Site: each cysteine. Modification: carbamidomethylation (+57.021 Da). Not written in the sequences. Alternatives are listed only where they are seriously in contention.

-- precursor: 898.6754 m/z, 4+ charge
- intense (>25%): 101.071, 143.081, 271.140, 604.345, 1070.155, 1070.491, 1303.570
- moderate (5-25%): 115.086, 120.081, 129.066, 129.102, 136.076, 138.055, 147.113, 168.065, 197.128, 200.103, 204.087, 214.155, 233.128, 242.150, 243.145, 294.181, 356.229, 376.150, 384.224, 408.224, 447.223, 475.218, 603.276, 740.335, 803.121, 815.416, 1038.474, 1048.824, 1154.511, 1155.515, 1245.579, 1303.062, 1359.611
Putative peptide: AAQLPYDVQHADIDYM[Oxidation]DQKKDFTYDPVNFK
Match confidence: 0.90
Alternative assignments: none found
Chemical formula: C162H235N39O52S | Bonds covered: 10 of 29 | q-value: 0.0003 | Protein's organism: Mus musculus | Measured neutral mass: 3590.672 Da | Residues the ladder does not order: P5-D17, Q18-K19, D21-D25, P26-V27
Peaks accounted for:
ion	m/z
b3	271.140
imm. Q	101.071
y5	604.345
y26 3+ M+1	1070.491
b2	143.081
y26 3+	1070.155
a2	115.086
int(PYD)	376.150
y3	408.224
y1-H2O	129.102
int(QL-CO)	214.155
b4	384.224
int(AQ)	200.103
y1	147.113
int(PV)	197.128
imm. F	120.081
int(QL)	242.150
y10	1245.579
y2	294.181
int(PYDVQ)	603.276
int(PYDV)	475.218
b19 3+	740.335
a3	243.145
imm. Y	136.076
a4	356.229
y13 2+	815.416

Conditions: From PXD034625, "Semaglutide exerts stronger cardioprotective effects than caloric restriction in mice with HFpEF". The sample material stems from Mus musculus. Recorded for this sample: material: blood plasma. Proteins were proteolysed with trypsin. Method used for fragmentation: HCD.